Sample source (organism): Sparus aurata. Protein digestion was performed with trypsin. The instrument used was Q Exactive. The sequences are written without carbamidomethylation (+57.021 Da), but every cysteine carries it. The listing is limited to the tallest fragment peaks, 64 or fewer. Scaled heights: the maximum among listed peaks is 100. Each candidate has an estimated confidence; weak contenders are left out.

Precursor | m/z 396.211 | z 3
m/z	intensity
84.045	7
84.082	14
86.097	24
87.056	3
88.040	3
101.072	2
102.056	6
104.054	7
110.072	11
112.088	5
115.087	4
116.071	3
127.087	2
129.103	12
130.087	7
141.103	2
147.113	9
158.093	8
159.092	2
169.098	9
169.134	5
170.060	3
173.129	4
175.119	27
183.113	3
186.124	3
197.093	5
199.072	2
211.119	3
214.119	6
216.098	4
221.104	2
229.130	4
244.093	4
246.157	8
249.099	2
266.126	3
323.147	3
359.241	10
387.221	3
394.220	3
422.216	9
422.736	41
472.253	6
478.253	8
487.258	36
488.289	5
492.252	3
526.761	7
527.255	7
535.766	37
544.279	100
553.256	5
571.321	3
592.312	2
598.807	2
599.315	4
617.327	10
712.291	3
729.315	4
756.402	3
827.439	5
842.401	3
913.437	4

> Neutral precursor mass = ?
Result 1185.611 Da; calc: (m/z − 1.00728) × 3.

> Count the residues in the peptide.
It has 10 residues.

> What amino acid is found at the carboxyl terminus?
Arginine, written R.

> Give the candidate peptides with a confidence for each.
VNEAREELAR
Probability: 99%

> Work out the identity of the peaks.
544.279 y(9) 2+ | 422.736 y(7) 2+ | 535.766 y(9)-NH3 2+ | 487.258 y(8) 2+ | 175.119 y(1) | 86.097 imm. L/I | 617.327 y(5) | 359.241 y(3) | 478.253 y(8)-H2O 2+ | 158.093 y(1)-NH3 | 246.157 y(2) | 84.045 imm. E-H2O | 214.119 b(2) | 102.056 imm. E | 197.093 b(2)-NH3 | 827.439 y(7)-NH3 | 112.088 imm. R-NH3 | 229.130 y(2)-NH3 | 599.315 y(5)-H2O | 244.093 internal NE | 216.098 internal NE-CO | 756.402 y(6)-NH3 | 87.056 imm. N | 186.124 a(2) | 387.221 y(6) 2+

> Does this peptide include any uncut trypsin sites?
Count: 1. Location: after R5.